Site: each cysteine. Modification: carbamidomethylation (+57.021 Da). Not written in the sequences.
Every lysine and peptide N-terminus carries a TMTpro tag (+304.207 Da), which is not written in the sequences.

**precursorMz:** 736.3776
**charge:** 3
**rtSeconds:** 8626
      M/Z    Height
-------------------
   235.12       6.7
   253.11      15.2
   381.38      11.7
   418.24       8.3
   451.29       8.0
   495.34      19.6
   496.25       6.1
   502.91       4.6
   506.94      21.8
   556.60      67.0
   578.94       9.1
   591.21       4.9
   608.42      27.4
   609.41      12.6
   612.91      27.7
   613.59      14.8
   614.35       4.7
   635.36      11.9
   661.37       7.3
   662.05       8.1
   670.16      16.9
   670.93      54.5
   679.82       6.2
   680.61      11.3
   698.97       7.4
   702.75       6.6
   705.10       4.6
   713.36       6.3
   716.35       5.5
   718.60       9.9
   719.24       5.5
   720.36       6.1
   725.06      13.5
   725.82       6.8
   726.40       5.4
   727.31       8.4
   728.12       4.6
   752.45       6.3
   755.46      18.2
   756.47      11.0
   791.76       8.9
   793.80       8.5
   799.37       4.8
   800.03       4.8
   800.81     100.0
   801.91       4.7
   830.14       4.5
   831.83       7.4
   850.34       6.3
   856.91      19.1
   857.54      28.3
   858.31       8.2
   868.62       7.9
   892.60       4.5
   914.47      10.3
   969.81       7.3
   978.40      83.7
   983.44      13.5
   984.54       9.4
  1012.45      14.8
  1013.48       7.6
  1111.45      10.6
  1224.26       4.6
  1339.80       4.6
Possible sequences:
1) ISSCMEVLDLFLNQPH - 0.99
Modifications: only the fixed ones; Precursor error: +1.0 ppm; Matched intensity: 65%; Neutral mass: 2206.111 Da; Order taken from the database: S2-C4, M5-E6, P15-H16
Identified fragments: 235.12 y2-18 | 253.11 y2 | 381.38 y3 | 418.24 b1 | 495.34 y4 | 496.25 y4 M+1 | 506.94 b6(2+) | 556.60 b7(2+) | 591.21 y5-17 | 608.42 y5 | 609.41 y5 M+1 | 612.91 b8(2+) | 661.37 b9-18(2+) | 670.16 b9(2+) | 727.31 b10(2+) | 752.45 b4 | 755.46 y6 | 756.47 y6 M+1 | 799.37 y13-18(2+) | 800.81 b11(2+) | 856.91 b12(2+) | 868.62 y7 | 914.47 b13(2+) | 978.40 b14(2+) | 983.44 y8 | 984.54 y8 M+1 | 1012.45 b6 | 1013.48 b6 M+1 | 1111.45 b7 | 1339.80 b9

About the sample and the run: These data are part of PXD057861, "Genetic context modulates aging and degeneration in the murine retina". Species sampled: Mus musculus. The proteins had been digested by trypsin. Fragmentation was carried out by CID, with Orbitrap Eclipse as the instrument. MS2 resolution: low (0.5 m/z tolerance).